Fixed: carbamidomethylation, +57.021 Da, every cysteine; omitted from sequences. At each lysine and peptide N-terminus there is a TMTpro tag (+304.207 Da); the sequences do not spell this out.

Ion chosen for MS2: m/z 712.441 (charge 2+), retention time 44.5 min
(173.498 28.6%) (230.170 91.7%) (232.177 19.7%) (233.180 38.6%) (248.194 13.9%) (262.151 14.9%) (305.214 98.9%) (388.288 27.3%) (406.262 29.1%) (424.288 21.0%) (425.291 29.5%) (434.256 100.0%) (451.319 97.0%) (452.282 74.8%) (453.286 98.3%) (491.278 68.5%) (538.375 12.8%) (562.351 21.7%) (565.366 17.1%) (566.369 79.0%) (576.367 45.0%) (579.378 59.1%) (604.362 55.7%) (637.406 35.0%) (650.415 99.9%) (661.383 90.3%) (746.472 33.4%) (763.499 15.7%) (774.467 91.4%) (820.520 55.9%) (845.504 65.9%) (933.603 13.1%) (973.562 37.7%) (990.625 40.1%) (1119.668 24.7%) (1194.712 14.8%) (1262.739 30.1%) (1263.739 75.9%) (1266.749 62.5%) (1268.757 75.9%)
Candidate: EGLGLAQK
Chance of being right: 99%
Next best: none in contention
Modified residues: only the fixed ones
Molecular formula: C51[13C]14H112N12[15N]4O18
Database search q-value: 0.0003
Protein match: CCR4-NOT transcription complex, subunit 3 (Cnot3, D3ZUV9)
Protein positions: 106-113
Taxon: Rattus norvegicus
Observed mass: 1422.867 Da
Order not fixed by the main ion series: none
Explained peaks: 305.214 whole tag; 406.262 a1; 434.256 b1; 451.319 y1; 491.278 b2; 562.351 y2-NH3; 576.367 a3; 579.378 y2; 604.362 b3; 650.415 y3; 661.383 b4; 746.472 y4-NH3; 763.499 y4; 774.467 b5; 820.520 y5; 845.504 b6; 933.603 y6; 973.562 b7; 990.625 y7

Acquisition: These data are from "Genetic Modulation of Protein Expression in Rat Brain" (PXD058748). The sample was obtained from Rattus norvegicus. Sample conditions: material: whole brain. The peptides come from proteins digested with trypsin. The spectra come from Orbitrap Fusion, and fragmentation was by HCD.